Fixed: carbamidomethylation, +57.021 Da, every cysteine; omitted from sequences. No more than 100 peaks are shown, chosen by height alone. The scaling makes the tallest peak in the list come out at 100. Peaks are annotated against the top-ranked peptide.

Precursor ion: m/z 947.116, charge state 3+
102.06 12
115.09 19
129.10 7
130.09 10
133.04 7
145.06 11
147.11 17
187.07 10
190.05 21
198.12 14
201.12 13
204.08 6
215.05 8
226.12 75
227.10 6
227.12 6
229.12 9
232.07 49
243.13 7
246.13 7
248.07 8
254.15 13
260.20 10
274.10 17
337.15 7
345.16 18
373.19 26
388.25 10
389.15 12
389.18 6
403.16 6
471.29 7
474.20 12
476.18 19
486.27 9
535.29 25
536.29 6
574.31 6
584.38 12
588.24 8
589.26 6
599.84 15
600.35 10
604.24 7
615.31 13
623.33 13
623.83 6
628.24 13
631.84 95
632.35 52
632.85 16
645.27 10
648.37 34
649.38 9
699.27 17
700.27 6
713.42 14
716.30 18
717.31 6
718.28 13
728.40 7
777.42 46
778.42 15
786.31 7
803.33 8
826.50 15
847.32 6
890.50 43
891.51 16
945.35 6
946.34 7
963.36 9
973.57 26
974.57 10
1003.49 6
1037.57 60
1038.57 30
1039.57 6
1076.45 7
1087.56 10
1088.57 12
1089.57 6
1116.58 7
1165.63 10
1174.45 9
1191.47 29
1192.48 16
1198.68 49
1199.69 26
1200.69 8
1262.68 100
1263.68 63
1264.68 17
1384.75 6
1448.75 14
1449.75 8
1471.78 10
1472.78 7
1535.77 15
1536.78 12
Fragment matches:
- y1 +K, 147.11
- y2 +L, 260.20
- y3 +Q, 388.25
- y4 +M[Oxidation], 535.29
- y5 +L, 648.37
- y6 +E, 777.42
- y7 +L, 890.50
- y8 +F, 1037.57
- y9 +Q, 1165.63
- y10 +P, 1262.68
- y10²⁺, 631.84
- y12 +GE, 1448.75
- y13 +S, 1535.77
- b2 +AC, 232.07
- b3 +I, 345.16
- b4 +E, 474.20
- b5 +N, 588.24
- b6 +G, 645.27
- b7 +A, 716.30
- b8 +S, 803.33
- b9 +C, 963.36
- b10 +I, 1076.45
- b11 +D, 1191.47
- y1-H2O, 129.10
- y1-NH3, 130.09
- y4-CH4SO, 471.29
- y5-CH4SO, 584.38
- y6-CH4SO, 713.42
- y7-CH4SO, 826.50
- y8-CH4SO, 973.57
- y9-H2O²⁺, 574.31
- y10-CH4SO, 1198.68
- y10-CH4SO²⁺, 599.84
- y10-NH3²⁺, 623.33
- y12-CH4SO, 1384.75
- y13-CH4SO, 1471.78
- b6-NH3, 628.24
- b7-NH3, 699.27
- b8-NH3, 786.31
- b9-H2O, 945.35
- b11-NH3, 1174.45
- a2, 204.08
- SG internal, 145.06
- GE internal, 187.07
- PQ-CO internal, 198.12
- IS internal, 201.12
- PQ internal, 226.12
- EP internal, 227.10
- ID internal, 229.12
- IE internal, 243.13
- SC internal, 248.07
- SGE internal, 274.10
- PQF internal, 373.19
- CID internal, 389.15
- LM[Oxidation]Q internal, 389.18
- CIE internal, 403.16
- SCID internal, 476.18
- PQFL internal, 486.27
- PQFLE internal, 615.31
- PQFLEL internal, 728.40
- imm(E), 102.06
- imm(C(cam)), 133.04
- PQ internal 13C, 227.12
- y4 13C, 536.29
- y10-CH4SO²⁺ 13C, 600.35
- y10-NH3²⁺ 13C, 623.83
- y10²⁺ 13C, 632.35
- y10²⁺ 13C2, 632.85
- y5 13C, 649.38
- b7-NH3 13C, 700.27
- b7 13C, 717.31
- y6 13C, 778.42
- y7 13C, 891.51
- y8-CH4SO 13C, 974.57
- y8 13C, 1038.57
- y8 13C2, 1039.57
- b11 13C, 1192.48
- y10-CH4SO 13C, 1199.69
- y10-CH4SO 13C2, 1200.69
- y10 13C, 1263.68
- y10 13C2, 1264.68
- y12 13C, 1449.75
- y13-CH4SO 13C, 1472.78
- y13 13C, 1536.78
What it could be:
* ACIENGASCIDISGEPQFLELM[Oxidation]QLK | 99%
Mods: oxidation on M22
Protein: Saccharopine dehydrogenase-like oxidoreductase (SCCPDH, Q8NBX0)
Species: Homo sapiens
Precursor neutral mass: 2838.326 Da
Order not shown by the fragments: A1-C2, G14-E15

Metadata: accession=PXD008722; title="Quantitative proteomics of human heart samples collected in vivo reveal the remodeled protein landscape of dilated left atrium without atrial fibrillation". The sample comes from Homo sapiens. Recorded for this sample: material: right atrium biopsy; clinical group: mitral valve regurgitation; fraction: 1. Proteins were cut into peptides with trypsin. Acquired on Q Exactive with HCD.